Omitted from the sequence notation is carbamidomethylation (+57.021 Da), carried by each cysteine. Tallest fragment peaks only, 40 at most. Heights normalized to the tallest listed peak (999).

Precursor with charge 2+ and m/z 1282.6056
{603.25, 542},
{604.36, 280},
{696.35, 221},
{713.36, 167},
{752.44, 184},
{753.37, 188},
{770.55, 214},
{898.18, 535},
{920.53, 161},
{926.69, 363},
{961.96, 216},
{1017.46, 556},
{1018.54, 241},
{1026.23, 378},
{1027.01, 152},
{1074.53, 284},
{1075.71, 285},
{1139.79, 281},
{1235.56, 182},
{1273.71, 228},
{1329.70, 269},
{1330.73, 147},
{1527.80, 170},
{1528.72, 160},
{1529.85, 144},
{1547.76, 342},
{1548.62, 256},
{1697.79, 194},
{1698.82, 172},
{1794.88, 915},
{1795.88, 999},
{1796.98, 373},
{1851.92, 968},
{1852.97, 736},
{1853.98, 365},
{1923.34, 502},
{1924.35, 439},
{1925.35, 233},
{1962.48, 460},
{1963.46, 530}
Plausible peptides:
- GNDGAVGAAGPP(+15.99)GPTGPTGP(+15.99)P(+15.99)GFP(+15.99)GAAGAK | 0.35
Assignments: 696.35 = b(9)-NH3; 713.36 = b(9); 752.44 = b(10)-H2O; 753.37 = b(10)-NH3; 770.55 = b(10); 898.18 = y(20) 2+; 926.69 = y(21) 2+; 961.96 = y(22) 2+; 1017.46 = y(11); 1018.54 = y(11) M+1; 1026.23 = y(24) 2+; 1074.53 = y(12); 1075.71 = y(25) 2+; 1139.79 = y(27) 2+; 1235.56 = b(15); 1273.71 = parent-H2O 2+; 1329.70 = y(15); 1330.73 = y(15) M+1; 1527.80 = y(17); 1528.72 = y(17) M+1; 1547.76 = b(19); 1548.62 = b(19) M+1; 1697.79 = y(19); 1698.82 = y(19) M+1; 1794.88 = y(20); 1795.88 = y(20) M+1; 1851.92 = y(21); 1852.97 = y(21) M+1

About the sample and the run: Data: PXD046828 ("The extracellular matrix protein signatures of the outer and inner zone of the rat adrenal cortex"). Sample: Rattus norvegicus. Sample details: strain: Sprague-Dawley; extract: decellularized extracellular matrix; sex: female. Proteolytic enzyme: trypsin. Tandem mass spectra were obtained on LTQ Orbitrap Velos by means of CID fragmentation. MS2 resolution: low (0.5 m/z tolerance).